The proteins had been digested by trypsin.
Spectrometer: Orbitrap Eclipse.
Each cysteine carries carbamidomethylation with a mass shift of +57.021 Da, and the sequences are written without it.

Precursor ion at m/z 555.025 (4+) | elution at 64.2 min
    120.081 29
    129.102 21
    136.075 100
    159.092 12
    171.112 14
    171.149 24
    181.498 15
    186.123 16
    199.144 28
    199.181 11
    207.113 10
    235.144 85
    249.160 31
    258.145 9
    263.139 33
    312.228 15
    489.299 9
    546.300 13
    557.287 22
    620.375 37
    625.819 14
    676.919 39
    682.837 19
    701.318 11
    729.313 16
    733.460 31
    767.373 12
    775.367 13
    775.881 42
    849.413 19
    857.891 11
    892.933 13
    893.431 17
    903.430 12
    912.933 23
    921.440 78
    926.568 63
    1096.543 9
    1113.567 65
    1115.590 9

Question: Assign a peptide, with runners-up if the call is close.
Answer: VYIGSFWNHPLQNDENRK (prob. 99%)

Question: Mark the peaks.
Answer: y4 546.300, y6 775.367, y7 903.430, y9 1113.567, y9++ 557.287, y10++ 625.819, y11++ 682.837, y12++ 775.881, y13++ 849.413, y14++ 892.933, y15++ 921.440, b2 263.139, y1-H2O 129.102, y9-NH3 1096.543, y12-NH3++ 767.373, y15-NH3++ 912.933, a2 235.144, internal-IG 171.112, internal-IGS 258.145, Imm-F 120.081, Imm-Y 136.075, Imm-W 159.092, y14++ 13C 893.431